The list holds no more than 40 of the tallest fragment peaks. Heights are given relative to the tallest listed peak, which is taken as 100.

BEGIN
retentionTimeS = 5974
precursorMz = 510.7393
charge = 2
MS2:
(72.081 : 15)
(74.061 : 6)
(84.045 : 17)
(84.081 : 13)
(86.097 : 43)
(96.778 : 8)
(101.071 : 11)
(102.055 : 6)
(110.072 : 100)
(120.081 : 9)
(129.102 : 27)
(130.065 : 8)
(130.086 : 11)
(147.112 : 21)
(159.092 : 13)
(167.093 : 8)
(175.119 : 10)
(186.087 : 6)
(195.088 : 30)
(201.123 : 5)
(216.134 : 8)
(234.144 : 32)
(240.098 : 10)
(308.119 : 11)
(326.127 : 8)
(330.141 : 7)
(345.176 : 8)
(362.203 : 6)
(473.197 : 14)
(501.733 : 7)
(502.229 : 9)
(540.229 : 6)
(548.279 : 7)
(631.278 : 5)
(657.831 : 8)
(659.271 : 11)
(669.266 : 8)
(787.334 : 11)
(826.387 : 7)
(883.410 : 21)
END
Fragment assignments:
m/z 147.112: y1
m/z 234.144: y2
m/z 362.203: y3
m/z 548.279: y4
m/z 826.387: y6
m/z 883.410: y7
m/z 195.088: b2
m/z 326.127: b3
m/z 473.197: b4
m/z 659.271: b5
m/z 330.141: b5^2+
m/z 787.334: b6
m/z 129.102: y1-H2O
m/z 130.086: y1-NH3
m/z 216.134: y2-H2O
m/z 345.176: y3-NH3
m/z 308.119: b3-H2O
m/z 167.093: a2
m/z 631.278: a5
m/z 501.733: parent-H2O^2+
m/z 502.229: parent-NH3^2+
m/z 84.045: imm. Q-NH3
m/z 84.081: imm. K-NH3
m/z 101.071: imm. Q
m/z 110.072: imm. H
m/z 120.081: imm. F
m/z 159.092: imm. W
Potential peptides: {"HGMFWQSK": 0.99}
Modified residues: none; Chemical formula: C47H65N13O11S; Matched intensity: 76%; Backbone bonds with an ion: 7 of 7; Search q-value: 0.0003; Precursor neutral mass: 1019.464 Da; Cleavage: one end was not made by the enzyme; Order not fixed by the main ion series: none

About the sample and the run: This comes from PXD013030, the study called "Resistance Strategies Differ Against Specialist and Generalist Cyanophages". Experimental condition: organism: Synechococcus; treatment: cyanophage infection. The proteins were cleaved with trypsin. Precursors were fragmented using HCD; instrument: Q Exactive.